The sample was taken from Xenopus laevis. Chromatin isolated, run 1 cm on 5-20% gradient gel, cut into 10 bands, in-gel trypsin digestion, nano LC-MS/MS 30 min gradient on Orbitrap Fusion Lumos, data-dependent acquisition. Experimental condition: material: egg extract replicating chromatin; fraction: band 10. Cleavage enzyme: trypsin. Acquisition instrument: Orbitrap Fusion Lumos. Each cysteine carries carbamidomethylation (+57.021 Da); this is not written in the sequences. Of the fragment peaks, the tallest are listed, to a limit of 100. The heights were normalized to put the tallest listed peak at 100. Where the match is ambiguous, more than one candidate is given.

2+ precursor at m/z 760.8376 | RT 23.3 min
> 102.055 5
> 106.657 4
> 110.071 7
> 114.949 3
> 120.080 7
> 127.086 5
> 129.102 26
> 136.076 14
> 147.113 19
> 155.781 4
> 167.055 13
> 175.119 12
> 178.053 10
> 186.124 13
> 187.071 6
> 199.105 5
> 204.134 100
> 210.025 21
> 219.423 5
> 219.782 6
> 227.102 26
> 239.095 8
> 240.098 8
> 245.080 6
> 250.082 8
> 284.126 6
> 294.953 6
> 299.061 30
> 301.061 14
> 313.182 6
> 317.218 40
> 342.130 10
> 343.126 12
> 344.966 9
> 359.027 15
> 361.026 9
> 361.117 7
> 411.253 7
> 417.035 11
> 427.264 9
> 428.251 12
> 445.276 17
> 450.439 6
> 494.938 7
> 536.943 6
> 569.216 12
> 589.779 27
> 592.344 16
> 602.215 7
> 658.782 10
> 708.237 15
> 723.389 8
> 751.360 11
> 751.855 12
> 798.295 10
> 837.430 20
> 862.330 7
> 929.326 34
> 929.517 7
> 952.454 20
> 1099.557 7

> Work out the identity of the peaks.
147.113 y1 +K
204.134 y2 +G
317.218 y3 +I
445.276 y4 +Q
592.344 y5 +F
723.389 y6 +M
837.430 y7 +N
952.454 y8 +D
589.779 y10 2+ +PE
343.126 b4
569.216 b6 +PE
798.295 b8 +DN
929.326 b9 +M
129.102 y1-H2O
186.124 y2-H2O
427.264 y4-H2O
428.251 y4-NH3
227.102 internal PE
284.126 internal GPE
342.130 internal PED
361.117 internal DNM
102.055 imm(E)
120.080 imm(F)

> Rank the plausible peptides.
(pyro)-QSSGPEDNMFQIGK, probability 0.99

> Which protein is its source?
Activated RNA polymerase II transcriptional coactivator p15 (sub1.S, A0A1L8HRX1), residues 80 to 93 (not unique: other genes encoding it, 2).

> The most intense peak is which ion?
m/z 204.134 corresponds to y2, i.e. the last 2 residues (GK), charge 1+.